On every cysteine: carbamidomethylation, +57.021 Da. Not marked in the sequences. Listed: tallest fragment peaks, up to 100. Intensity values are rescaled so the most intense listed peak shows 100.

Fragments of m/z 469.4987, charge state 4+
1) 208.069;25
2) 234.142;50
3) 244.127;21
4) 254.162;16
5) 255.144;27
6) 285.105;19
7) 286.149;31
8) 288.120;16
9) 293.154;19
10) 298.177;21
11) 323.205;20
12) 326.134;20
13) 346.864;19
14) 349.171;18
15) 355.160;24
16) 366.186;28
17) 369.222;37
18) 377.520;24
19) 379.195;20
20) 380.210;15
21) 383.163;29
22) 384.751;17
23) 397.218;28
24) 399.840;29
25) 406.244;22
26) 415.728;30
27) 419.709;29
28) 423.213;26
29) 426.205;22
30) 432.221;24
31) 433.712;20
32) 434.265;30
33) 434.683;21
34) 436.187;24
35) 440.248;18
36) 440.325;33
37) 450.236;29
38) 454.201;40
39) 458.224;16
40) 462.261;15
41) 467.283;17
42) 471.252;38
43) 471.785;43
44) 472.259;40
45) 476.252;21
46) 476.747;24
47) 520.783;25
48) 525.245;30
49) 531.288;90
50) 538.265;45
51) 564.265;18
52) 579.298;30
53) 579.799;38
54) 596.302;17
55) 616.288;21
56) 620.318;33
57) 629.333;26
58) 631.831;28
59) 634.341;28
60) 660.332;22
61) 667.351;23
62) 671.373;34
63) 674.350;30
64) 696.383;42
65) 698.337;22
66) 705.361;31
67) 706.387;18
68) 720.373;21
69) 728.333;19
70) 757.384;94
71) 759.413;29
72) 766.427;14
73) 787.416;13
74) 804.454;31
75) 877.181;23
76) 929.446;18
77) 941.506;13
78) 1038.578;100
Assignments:
m/z 234.142: y2 +SK
m/z 434.265: y4 +SL
m/z 634.341: y6 +AE
m/z 804.454: y8 +VA
m/z 941.506: y9 +H
m/z 471.252: y9++
m/z 1038.578: y10 +P
m/z 346.864: y10+++
m/z 631.831: y12++ +SH
m/z 667.351: y13++ +A
m/z 787.416: y8-NH3
m/z 462.261: y9-H2O++
m/z 579.298: y11-H2O++
m/z 579.799: y11-NH3++
m/z 596.302: b7-NH3
m/z 288.120: int(AES)
Call: AQIAASASHPHVAAESLSK
Confidence: good
Other contenders: none
Formula: C80H131N25O27; Calculated monoisotopic mass: 1873.9646 Da; Backbone bonds with an ion: 8 of 18; Measured neutral mass: 1873.966 Da; Stretches of unproven order: A1-S6, S8-H9, V12-A13, A14-E15, S16-L17, S18-K19

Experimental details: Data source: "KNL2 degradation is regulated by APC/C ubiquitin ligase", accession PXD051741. The sample was sourced from Arabidopsis thaliana. Sample details: extract: IgG bead affinity purification, in-gel tryptic digest. The proteins underwent trypsin digestion. Instrument: maXis.